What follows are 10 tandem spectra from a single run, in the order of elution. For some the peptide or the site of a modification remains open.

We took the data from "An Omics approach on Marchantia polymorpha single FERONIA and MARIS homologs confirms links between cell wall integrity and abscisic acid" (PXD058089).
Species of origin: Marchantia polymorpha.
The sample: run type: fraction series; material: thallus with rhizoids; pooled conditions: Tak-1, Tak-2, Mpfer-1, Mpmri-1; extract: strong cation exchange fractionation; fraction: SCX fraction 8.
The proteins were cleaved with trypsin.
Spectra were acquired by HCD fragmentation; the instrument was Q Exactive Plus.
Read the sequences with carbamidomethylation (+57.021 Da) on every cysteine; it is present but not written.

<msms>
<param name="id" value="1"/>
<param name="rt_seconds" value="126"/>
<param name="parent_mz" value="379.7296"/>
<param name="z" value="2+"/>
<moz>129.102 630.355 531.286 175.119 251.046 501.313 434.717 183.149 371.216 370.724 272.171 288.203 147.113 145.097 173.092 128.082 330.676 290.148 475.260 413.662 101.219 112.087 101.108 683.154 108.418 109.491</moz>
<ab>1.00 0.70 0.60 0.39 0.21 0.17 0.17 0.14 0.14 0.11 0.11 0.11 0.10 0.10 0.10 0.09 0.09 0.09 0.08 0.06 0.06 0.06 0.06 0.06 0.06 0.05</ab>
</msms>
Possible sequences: {"KEGGVIR": "55%", "KSPASLR": "15%", "KDVGALR": "10%", "other": "20%"}
Fragment matches under the best match: 175.12: y1 +R, 288.20: y2 +I, 501.31: y5 +GGV, 630.36: y6 +E, 101.11: a1, 370.72: precursor-18(2+), 371.22: precursor-17(2+), 112.09: Imm-R-17

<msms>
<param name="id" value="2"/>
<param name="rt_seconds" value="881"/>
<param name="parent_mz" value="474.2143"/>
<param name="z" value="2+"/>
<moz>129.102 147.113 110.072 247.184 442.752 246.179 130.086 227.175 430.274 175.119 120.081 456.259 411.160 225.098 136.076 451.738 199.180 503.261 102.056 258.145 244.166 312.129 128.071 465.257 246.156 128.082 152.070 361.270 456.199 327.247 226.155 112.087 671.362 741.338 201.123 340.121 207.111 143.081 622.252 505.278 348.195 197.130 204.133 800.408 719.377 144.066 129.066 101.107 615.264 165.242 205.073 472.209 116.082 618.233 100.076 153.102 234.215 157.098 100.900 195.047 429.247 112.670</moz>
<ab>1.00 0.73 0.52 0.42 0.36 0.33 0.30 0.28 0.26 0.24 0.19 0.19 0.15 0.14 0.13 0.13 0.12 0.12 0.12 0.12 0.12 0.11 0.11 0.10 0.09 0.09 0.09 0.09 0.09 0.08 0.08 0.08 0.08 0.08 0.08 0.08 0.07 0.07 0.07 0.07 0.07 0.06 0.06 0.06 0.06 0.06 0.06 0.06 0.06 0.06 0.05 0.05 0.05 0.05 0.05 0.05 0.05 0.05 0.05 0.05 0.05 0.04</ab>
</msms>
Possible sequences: no reliable match

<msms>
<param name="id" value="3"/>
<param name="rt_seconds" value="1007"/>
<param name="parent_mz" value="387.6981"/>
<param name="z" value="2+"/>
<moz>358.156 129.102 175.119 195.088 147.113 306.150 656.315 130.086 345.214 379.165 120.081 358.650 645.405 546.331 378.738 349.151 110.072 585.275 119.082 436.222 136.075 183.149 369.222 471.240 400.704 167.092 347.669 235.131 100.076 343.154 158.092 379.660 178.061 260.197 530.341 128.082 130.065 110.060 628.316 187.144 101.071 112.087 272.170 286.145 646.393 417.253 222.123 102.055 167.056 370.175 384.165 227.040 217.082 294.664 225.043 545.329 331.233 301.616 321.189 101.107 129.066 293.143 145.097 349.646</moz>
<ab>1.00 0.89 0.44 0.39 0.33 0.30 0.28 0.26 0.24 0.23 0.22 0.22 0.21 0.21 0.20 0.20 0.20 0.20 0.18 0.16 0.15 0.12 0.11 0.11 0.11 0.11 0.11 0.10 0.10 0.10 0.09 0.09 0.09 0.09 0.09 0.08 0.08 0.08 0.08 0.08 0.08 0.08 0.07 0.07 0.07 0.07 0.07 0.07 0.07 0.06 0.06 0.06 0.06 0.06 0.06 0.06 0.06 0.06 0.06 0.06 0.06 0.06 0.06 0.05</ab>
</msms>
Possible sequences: unknown

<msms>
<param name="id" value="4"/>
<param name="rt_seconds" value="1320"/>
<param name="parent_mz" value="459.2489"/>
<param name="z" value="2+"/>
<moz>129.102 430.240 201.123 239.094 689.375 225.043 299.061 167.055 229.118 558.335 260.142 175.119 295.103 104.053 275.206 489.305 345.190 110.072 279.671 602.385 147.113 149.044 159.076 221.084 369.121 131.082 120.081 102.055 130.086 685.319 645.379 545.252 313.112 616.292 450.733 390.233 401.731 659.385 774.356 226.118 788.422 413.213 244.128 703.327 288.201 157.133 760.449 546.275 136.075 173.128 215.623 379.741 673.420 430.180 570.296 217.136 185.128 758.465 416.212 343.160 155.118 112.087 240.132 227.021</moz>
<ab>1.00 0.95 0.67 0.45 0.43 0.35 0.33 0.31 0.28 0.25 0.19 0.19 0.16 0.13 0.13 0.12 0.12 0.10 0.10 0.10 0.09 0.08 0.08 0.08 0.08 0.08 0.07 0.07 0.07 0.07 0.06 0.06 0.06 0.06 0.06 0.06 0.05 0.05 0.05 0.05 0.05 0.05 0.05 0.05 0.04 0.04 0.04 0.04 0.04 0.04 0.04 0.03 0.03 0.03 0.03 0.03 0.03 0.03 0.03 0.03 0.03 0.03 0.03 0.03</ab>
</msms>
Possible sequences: {"DIMKPTGR": "80%", "other": "20%"}
Fragment matches: 175.12: y1 +R, 430.24: y4 +PTG, 215.62: y4(2+), 558.34: y5 +K, 279.67: y5(2+), 689.38: y6 +M, 345.19: y6(2+), 401.73: y7(2+) +I, 229.12: b2 +DI, 413.21: y4-17, 201.12: a2, 450.73: precursor-17(2+), 104.05: Imm-M, 112.09: Imm-R-17

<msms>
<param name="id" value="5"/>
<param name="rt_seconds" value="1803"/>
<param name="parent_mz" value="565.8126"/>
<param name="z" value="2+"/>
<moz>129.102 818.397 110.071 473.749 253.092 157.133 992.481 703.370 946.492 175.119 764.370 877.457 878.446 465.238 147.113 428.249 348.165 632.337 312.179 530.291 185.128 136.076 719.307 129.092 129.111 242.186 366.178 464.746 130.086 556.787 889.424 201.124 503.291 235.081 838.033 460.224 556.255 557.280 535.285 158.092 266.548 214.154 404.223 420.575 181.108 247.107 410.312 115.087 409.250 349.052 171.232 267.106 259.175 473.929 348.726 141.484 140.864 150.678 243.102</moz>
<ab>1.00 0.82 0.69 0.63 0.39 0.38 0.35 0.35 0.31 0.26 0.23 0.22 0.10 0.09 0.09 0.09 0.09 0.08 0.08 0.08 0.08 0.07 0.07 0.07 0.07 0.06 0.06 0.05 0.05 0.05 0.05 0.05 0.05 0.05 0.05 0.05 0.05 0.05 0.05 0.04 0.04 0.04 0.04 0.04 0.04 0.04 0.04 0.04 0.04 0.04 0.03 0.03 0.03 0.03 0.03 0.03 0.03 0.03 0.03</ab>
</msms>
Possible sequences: {"ALKDAENTLR": "98%"}
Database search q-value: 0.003
Fragment matches: 175.12: y1 +R, 503.29: y4 +NTL, 632.34: y5 +E, 703.37: y6 +A, 818.40: y7 +D, 946.49: y8 +K, 473.75: y8(2+), 530.29: y9(2+) +L, 185.13: b2 +AL, 428.25: b4 +KD, 158.09: y1-17, 464.75: y8-18(2+), 465.24: y8-17(2+), 157.13: a2, 242.19: int. LK, 129.11: Imm-R

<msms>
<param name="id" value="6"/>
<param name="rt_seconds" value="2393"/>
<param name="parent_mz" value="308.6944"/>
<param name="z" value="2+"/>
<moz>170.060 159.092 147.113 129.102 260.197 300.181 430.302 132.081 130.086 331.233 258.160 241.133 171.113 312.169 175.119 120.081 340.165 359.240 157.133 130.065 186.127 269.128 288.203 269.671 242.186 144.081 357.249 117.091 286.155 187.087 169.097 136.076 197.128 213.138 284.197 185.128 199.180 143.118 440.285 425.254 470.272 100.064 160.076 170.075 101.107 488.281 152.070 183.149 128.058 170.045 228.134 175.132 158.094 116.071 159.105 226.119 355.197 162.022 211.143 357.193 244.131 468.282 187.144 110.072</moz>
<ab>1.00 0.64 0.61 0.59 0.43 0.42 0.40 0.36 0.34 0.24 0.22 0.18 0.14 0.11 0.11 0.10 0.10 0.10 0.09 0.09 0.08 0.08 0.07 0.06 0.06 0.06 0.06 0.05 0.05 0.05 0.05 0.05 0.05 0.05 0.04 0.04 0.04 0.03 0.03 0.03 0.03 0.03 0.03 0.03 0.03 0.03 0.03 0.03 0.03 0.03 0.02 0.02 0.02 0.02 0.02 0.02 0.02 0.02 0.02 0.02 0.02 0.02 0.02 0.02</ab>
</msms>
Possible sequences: no confident match

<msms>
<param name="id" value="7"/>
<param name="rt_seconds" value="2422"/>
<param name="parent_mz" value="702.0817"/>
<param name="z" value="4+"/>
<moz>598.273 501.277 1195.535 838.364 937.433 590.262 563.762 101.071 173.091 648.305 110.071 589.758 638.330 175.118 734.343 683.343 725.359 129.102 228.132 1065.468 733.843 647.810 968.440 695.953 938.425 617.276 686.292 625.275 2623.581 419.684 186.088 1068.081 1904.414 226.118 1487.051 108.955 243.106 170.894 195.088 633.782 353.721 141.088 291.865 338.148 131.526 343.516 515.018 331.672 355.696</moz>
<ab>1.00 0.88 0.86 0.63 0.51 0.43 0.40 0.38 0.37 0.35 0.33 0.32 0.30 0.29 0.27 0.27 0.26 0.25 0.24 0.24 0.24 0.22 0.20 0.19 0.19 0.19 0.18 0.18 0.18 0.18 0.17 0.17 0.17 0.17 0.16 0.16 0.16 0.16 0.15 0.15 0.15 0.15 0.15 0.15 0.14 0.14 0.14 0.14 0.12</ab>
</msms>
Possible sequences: unknown

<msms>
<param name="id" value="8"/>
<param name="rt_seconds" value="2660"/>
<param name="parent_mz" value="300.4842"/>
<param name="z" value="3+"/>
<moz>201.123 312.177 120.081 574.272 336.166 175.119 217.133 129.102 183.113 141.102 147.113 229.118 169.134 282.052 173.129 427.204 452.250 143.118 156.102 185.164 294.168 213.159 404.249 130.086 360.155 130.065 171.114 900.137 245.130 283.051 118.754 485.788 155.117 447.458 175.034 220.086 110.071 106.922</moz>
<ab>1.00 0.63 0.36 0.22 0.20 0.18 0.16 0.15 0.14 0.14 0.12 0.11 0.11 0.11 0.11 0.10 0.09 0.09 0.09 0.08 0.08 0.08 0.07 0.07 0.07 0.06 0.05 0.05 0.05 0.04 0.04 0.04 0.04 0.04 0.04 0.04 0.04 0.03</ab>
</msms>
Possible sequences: {"DLPFDHR": "90%"}
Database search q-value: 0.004
Fragment matches: 175.12: y1 +R, 312.18: y2 +H, 427.20: y3 +D, 574.27: y4 +F, 336.17: y5(2+) +P, 229.12: b2 +DL, 294.17: y2-18, 201.12: a2, 217.13: int. PF-28, 245.13: int. PF, 360.16: int. PFD, 110.07: Imm-H, 120.08: Imm-F

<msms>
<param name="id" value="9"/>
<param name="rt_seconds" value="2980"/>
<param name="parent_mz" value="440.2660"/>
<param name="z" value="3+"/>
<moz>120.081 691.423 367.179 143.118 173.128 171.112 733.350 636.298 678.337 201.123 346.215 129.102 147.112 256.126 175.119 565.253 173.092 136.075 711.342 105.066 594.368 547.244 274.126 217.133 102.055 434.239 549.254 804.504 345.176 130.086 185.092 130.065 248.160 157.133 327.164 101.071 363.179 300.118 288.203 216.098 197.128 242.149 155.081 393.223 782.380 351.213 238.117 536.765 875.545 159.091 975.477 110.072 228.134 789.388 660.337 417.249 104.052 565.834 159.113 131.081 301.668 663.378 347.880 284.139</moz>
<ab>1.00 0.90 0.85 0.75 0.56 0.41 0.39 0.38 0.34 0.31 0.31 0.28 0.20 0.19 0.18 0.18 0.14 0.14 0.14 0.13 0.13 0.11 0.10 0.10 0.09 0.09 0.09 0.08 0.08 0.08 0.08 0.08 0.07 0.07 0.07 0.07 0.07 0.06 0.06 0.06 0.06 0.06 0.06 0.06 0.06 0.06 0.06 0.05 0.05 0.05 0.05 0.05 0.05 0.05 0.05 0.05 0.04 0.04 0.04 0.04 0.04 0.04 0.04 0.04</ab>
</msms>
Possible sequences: {"GLATTALPPRPPK": "98%"}
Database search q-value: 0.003
Fragment matches: 147.11: y1 +K, 594.37: y5, 691.42: y6 +P, 346.22: y6(2+), 804.50: y7 +L, 875.55: y8 +A, 171.11: b2 +GL, 242.15: b3 +A, 129.10: y1-18, 130.09: y1-17, 565.83: y11-18(2+), 143.12: a2, 345.18: int. ATTA, 351.21: int. PPR

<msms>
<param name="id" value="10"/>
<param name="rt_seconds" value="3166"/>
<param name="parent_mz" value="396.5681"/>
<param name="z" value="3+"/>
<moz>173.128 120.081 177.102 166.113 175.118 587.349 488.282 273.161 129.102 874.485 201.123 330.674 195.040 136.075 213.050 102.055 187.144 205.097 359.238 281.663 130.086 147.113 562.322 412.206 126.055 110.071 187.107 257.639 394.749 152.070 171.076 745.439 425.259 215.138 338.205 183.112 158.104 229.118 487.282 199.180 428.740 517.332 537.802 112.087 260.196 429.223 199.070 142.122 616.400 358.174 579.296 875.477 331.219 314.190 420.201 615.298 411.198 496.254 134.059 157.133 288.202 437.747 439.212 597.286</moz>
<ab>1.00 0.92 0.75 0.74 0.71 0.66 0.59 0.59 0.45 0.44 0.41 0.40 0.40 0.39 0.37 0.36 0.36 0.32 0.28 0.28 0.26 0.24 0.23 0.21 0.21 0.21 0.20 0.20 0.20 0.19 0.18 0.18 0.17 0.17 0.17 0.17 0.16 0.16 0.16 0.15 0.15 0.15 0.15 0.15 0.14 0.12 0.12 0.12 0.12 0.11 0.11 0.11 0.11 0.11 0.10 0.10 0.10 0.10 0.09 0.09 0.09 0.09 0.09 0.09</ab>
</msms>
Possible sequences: {"LTVEEVKELK": "99%"}
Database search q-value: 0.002 | Protein match: Uncharacterized protein (AXG93_1712s1150, A0A176VYW6) | Species: Marchantia polymorpha
Fragment matches: 147.11: y1 +K, 260.20: y2 +L, 517.33: y4 +KE, 616.40: y5 +V, 745.44: y6 +E, 874.49: y7 +E, 437.75: y7(2+), 487.28: y8(2+) +V, 537.80: y9(2+) +T, 215.14: b2 +LT, 129.10: y1-18, 130.09: y1-17, 428.74: y7-18(2+), 187.14: a2, 102.06: Imm-E